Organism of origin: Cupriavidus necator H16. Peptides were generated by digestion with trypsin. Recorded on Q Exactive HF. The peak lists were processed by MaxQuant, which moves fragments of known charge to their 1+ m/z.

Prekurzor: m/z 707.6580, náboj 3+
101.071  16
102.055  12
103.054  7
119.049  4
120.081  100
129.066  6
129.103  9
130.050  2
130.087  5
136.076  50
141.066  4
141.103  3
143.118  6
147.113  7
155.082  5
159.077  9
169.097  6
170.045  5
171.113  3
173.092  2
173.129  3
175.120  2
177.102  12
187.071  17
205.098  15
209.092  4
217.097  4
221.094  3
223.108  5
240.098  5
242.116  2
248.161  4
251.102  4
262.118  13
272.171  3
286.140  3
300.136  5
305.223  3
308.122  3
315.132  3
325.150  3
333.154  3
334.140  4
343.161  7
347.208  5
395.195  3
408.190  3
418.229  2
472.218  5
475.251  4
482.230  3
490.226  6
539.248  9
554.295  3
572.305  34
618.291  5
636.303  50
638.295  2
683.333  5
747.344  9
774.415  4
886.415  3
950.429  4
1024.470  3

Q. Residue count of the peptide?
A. The peptide has 21 residues.

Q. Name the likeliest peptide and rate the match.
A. FGGLDVGASYGFGEQPGSM(ox)TK
How sure: 0.99

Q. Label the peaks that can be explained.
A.
101.071  imm(Q)
102.055  imm(E)
120.081  imm(F)
129.066  internal GA
129.103  y1-H2O
130.087  y1-NH3
136.076  imm(Y)
141.066  internal AS-H2O
143.118  internal GL-CO
147.113  y1
155.082  internal PG
159.077  internal AS
171.113  internal GL
177.102  a2
187.071  internal GE
205.098  b2
221.094  internal YG
223.108  internal SY-CO
242.116  internal PGS
248.161  y2
251.102  internal SY
262.118  b3
286.140  internal GLD
308.122  internal SYG
315.132  internal GEQ
334.140  internal FGE
343.161  internal GGLD
395.195  y3
418.229  y4-CH4SO
472.218  b5-H2O
475.251  y5-CH4SO
482.230  y4
490.226  b5
539.248  y5
572.305  y6-CH4SO
618.291  y6-H2O
636.303  y6
747.344  y7-NH3
950.429  y9
1024.470  b11

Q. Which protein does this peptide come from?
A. Porin (H16_A0083, Q0KFI6), residues 165 to 185.

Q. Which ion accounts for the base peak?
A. m/z 120.081 = imm(F); the immonium ion of phenylalanine.

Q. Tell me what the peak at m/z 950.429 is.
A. m/z 950.429 = y9; the last 9 residues (GEQPGSMTK), charge 1+.